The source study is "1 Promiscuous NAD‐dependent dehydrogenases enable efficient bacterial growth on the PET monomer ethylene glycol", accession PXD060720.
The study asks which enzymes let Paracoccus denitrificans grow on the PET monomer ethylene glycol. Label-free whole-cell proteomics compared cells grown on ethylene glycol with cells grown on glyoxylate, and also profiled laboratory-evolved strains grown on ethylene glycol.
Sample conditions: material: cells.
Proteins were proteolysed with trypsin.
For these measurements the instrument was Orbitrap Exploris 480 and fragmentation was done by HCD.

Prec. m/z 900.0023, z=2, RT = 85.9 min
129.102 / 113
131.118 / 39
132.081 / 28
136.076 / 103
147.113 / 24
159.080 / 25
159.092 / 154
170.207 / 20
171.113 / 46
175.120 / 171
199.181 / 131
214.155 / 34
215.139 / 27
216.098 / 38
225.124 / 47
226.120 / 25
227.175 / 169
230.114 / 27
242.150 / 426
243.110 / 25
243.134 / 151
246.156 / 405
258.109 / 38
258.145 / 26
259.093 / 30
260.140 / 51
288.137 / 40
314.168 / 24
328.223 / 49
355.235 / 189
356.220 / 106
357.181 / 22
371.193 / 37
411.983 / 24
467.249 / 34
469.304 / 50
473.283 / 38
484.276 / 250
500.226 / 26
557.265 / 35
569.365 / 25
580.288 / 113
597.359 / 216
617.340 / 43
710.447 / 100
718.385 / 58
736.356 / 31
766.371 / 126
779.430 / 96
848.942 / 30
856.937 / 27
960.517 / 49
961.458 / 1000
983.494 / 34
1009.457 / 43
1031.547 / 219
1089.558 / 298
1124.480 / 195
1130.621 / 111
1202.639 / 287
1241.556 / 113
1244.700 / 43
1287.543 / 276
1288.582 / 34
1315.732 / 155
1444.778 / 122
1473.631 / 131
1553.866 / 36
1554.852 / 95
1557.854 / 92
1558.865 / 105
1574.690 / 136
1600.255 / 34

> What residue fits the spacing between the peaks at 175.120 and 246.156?
Measured gap 71.036 versus residue mass 71.037: a match to alanine (A).

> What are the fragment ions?
175.120,y1
246.156,y2
736.356,y6
961.458,y8
1089.558,y9
1202.639,y10
1315.732,y11
1444.778,y12
1557.854,y13
779.430,y13²⁺
242.150,b2
355.235,b3
484.276,b4
597.359,b5
710.447,b6
1553.866,b13
225.124,b2-NH3
467.249,b4-NH3
214.155,a2
569.365,a5
199.181,int. LL-CO
215.139,int. LE-CO
226.120,int. PQ
227.175,int. LL
243.134,int. LE
356.220,int. LEL
371.193,int. QLE
469.304,int. LELL
1558.865,y13 iso1

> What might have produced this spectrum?
LQLELLKPQMIMDAR
Reliability: 99%

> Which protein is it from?
AMP nucleosidase (Pden_2515, A1B508), residues 64 to 78.

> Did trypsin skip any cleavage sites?
Missed cleavages: none.